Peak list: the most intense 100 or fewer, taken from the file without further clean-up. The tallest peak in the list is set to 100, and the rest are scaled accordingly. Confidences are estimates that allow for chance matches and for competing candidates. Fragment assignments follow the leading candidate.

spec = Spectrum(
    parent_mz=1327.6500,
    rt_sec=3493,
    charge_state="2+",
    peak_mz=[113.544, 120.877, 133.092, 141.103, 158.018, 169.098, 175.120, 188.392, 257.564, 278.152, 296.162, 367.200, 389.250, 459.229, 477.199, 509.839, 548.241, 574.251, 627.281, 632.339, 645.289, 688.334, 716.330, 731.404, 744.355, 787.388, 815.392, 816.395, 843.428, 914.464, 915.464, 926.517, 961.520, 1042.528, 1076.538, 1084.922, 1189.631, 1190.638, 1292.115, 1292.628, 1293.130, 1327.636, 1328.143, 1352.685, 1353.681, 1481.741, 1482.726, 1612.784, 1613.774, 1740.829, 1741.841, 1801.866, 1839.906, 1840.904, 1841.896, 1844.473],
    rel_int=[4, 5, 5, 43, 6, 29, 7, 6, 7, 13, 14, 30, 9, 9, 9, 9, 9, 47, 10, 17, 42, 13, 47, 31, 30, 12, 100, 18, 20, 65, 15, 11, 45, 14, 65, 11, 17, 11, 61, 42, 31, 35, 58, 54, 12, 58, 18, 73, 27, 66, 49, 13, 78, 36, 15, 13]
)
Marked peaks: 141.103 [a2], 169.098 [b2], 175.120 [y1], 278.152 [int. PPT-H2O], 296.162 [int. PPT], 367.200 [b4], 389.250 [y3], 459.229 [int. PPTY], 477.199 [int. PTYD], 548.241 [int. PTYDA], 574.251 [int. PPTYD], 627.281 [b6-H2O], 632.339 [y5], 645.289 [b6], 688.334 [a7], 716.330 [b7], 731.404 [y6], 815.392 [b8], 816.395 [b8 iso1], 914.464 [b9], 915.464 [b9 iso1], 961.520 [y8], 1042.528 [b10], 1076.538 [y9], 1189.631 [y10], 1190.638 [y10 iso1], 1292.115 [y22 2+], 1352.685 [y11], 1353.681 [y11 iso1], 1481.741 [y12], 1612.784 [y13], 1740.829 [y14], 1741.841 [y14 iso1], 1839.906 [y15], 1840.904 [y15 iso1], 1841.896 [y15 iso2]
Match: APPTYDAVVQMEYLDMVVNETLR
How sure: confident
Modifications: none | Calculated mass: 2653.2768 Da | Error: +3.3 ppm | Cleavages seen: 17 of 22 | Protein: Cytochrome P450 3A5 (CYP3A5, P20815) | Position in protein: 343-365 | Precursor neutral mass: 2653.285 Da

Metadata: The analysed material came from Homo sapiens. Enzymatic digestion was performed using trypsin. Acquired with HCD fragmentation.